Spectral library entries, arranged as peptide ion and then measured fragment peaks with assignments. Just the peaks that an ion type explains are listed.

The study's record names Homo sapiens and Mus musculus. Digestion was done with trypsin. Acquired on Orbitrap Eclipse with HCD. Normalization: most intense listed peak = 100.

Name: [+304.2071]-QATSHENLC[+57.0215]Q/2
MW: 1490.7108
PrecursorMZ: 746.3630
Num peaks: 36
147.076 7 y1
197.103 5 internal SH-CO
225.098 5 internal SH
244.093 7 internal EN
249.098 6 internal HE-H2O
267.108 7 internal HE
274.122 6 internal LC[+57.0215]
289.096 19 y2-H2O
290.080 7 y2-NH3
305.214 8 tag ion
307.107 23 y2
363.142 6 internal HEN-H2O
381.152 8 internal HEN
405.277 5 a1
406.222 25 b5-H2O(2+)
415.228 66 b5(2+)
433.273 31 b1
468.183 5 internal SHEN
470.744 6 b6-H2O(2+)
479.749 100 b6(2+)
504.310 28 b2
527.764 14 b7-H2O(2+)
528.257 10 b7-NH3(2+)
536.770 80 b7(2+)
577.362 7 a3
587.347 4 b3-H2O
593.312 10 b8(2+)
605.358 44 b3
664.394 10 a4
674.379 39 b4-H2O
692.389 86 b4
801.453 14 a5
811.435 5 b5-H2O
829.448 15 b5
958.488 7 b6
1072.533 8 b7
How sure: confident, 99%